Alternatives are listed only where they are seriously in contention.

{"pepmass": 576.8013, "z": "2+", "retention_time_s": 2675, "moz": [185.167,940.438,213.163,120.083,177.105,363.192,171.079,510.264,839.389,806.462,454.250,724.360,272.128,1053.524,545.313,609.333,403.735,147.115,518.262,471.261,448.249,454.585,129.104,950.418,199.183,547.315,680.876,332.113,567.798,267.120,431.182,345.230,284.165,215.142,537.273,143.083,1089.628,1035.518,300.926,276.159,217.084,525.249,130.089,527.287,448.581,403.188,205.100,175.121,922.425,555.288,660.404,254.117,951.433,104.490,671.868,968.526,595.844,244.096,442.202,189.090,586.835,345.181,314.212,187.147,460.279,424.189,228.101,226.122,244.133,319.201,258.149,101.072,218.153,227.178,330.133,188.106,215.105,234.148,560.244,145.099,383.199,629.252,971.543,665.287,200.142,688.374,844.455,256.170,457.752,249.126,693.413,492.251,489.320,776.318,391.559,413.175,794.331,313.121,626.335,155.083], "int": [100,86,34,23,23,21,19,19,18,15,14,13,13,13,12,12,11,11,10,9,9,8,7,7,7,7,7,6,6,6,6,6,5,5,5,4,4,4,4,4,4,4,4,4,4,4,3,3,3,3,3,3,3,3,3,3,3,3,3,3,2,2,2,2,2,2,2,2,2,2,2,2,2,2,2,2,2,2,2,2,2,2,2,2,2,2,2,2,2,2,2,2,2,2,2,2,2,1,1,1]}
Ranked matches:
1. VLTDDVFSEK (firm)
PTMs: none; Measured neutral mass: 1151.588 Da
Peak identities: 185.167 -> a2, 940.438 -> y8, 213.163 -> b2, 120.083 -> imm F, 363.192 -> y3, 510.264 -> y4, 839.389 -> y7, 724.360 -> y6, 1053.524 -> y9, 609.333 -> y5, 147.115 -> y1, 518.262 -> y9-H2O++, 129.104 -> y1-H2O, 332.113 -> internal TDD, 567.798 -> precursor-H2O++, 431.182 -> internal TDDV, 215.142 -> internal LT, 1035.518 -> y9-H2O, 276.159 -> y2, 217.084 -> internal TD, 130.089 -> y1-NH3, 922.425 -> y8-H2O, 189.090 -> internal TD-CO, 345.181 -> y3-H2O, 314.212 -> b3, 187.147 -> internal LT-CO, 258.149 -> y2-H2O, 330.133 -> internal DDV, 215.105 -> internal DV, 492.251 -> y4-H2O

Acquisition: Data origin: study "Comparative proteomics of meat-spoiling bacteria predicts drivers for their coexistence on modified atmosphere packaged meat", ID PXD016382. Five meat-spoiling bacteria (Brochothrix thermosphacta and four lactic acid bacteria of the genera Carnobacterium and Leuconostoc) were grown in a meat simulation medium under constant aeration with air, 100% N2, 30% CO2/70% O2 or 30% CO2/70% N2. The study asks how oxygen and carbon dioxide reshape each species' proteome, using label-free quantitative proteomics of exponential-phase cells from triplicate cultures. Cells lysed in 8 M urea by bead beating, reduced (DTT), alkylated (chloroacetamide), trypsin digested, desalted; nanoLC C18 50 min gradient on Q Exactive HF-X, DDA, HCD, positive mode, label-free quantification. Protein digestion was performed with trypsin. Mass spectrometer: Q Exactive HF-X. Fragmentation method: HCD.